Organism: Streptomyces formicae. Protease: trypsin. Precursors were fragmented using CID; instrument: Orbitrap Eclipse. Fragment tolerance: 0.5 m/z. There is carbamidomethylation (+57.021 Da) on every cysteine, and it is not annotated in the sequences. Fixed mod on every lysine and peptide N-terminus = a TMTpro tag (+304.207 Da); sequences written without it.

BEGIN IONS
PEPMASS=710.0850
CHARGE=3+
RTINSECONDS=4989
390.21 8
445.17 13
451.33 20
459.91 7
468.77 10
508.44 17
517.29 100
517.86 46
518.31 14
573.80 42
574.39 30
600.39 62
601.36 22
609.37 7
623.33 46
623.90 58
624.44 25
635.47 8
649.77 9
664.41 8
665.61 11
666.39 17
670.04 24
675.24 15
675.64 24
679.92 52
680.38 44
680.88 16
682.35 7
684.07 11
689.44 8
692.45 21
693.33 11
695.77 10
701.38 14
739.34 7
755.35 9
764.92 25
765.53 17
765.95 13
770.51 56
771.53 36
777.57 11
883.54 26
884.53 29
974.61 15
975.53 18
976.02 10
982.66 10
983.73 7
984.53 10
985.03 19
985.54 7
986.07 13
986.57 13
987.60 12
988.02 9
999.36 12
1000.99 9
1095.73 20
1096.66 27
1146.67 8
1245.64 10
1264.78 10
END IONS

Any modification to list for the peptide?
No.

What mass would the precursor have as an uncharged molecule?
Using (m/z − 1.00728) × 3, the mass is 2127.233 Da.

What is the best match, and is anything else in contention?
RVTGAEDIVLGLPLTNR 99%

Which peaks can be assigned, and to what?
y3	390.21
b6++	459.91
b7++	517.29
b8++	573.80
y5	600.39
y5 M+1	601.36
b9++	623.33
b10++	679.92
b4-NH3	701.38
b12++	764.92
y7	770.51
y7 M+1	771.53
y8	883.54
y9	982.66
y9 M+1	983.73
y10	1095.73
b8	1146.67
b9	1245.64